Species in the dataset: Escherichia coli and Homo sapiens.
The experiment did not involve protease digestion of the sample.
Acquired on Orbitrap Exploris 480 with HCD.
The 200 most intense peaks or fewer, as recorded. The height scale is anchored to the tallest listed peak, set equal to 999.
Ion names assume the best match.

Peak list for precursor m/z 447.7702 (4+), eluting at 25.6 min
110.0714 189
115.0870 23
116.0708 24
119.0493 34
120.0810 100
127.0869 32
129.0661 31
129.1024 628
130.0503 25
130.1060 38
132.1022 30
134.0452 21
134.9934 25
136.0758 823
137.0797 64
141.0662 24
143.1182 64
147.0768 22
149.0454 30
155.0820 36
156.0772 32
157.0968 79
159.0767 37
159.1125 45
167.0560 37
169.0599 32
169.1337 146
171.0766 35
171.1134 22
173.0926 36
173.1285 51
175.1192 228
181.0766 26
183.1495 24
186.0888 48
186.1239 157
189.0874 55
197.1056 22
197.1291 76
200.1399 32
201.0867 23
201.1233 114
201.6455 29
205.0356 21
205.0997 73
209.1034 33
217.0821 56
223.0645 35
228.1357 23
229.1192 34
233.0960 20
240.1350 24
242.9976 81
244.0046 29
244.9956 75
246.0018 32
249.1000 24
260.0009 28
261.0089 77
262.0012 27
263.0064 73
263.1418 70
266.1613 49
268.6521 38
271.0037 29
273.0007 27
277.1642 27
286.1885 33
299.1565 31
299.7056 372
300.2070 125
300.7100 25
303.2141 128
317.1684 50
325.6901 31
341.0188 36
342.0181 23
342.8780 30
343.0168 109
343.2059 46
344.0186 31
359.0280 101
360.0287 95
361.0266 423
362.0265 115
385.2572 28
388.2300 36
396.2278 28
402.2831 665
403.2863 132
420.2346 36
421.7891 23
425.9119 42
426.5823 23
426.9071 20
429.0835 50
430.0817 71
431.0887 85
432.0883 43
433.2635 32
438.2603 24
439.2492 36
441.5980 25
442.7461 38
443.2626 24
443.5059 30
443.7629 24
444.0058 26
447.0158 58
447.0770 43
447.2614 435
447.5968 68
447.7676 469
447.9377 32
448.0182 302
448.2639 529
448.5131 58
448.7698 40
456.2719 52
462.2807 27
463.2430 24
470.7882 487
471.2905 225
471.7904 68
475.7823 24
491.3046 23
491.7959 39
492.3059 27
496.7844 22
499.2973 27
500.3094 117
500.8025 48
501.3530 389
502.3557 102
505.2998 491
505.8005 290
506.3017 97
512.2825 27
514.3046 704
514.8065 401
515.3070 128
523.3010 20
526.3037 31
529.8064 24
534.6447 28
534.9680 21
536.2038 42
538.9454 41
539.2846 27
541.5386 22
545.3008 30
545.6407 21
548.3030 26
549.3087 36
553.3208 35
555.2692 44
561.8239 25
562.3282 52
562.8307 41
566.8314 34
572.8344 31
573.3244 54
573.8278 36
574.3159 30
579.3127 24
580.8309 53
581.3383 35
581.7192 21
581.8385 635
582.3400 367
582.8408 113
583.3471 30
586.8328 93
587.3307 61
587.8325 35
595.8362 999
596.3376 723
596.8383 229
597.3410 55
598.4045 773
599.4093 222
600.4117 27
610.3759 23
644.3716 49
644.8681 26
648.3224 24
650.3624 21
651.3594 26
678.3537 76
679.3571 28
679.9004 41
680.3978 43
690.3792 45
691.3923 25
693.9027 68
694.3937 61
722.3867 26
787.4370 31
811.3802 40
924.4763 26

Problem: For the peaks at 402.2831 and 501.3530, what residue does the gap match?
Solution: With a residue mass of 99.0684, valine (V) matches the gap of 99.0699.

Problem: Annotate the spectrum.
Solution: 175.1192 (y1+ +R), 303.2141 (y2+ +K), 402.2831 (y3+ +V), 201.6455 (y3++), 501.3530 (y4+ +V), 598.4045 (y5+ +P), 299.7056 (y5++), 200.1399 (y5+++), 470.7882 (b8++), 514.3046 (b9++ +S), 343.2059 (b9+++), 595.8362 (b10++ +Y), 693.9027 (b12++ +PV), 286.1885 (y2-NH3+), 385.2572 (y3-NH3+), 197.1056 (b2-NH3+), 462.2807 (b8-NH3++), 505.2998 (b9-H2O++), 586.8328 (b10-H2O++), 169.1337 (int PV-CO), 189.0874 (int TD-CO), 197.1291 (int PV), 217.0821 (int TD), 136.0758 (Y immonium), 137.0797 (Y immonium M+1), 300.2070 (y5++ M+1), 300.7100 (y5++ M+2), 403.2863 (y3+ M+1), 471.2905 (b8++ M+1), 471.7904 (b8++ M+2), 502.3557 (y4+ M+1), 505.8005 (b9-H2O++ M+1), 506.3017 (b9-H2O++ M+2), 514.8065 (b9++ M+1), 515.3070 (b9++ M+2), 587.3307 (b10-H2O++ M+1), 587.8325 (b10-H2O++ M+2), 596.3376 (b10++ M+1), 596.8383 (b10++ M+2), 597.3410 (b10++ M+3), 599.4093 (y5+ M+1), 600.4117 (y5+ M+2)

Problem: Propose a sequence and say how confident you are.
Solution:
#1 GRKRLITDSYPVVKR (99%)

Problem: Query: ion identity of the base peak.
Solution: The annotation at m/z 595.8362 is b10++, which stands for the first 10 residues (GRKRLITDSY), charge 2+.

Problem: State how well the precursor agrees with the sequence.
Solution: The error is -0.7 ppm, given a calculated m/z of 447.7705.

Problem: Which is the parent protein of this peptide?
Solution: DNA polymerase delta subunit 4 (POLD4, Q9HCU8, Homo sapiens), residues 2 to 16.

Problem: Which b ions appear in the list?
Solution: b8, b9, b10 and b12.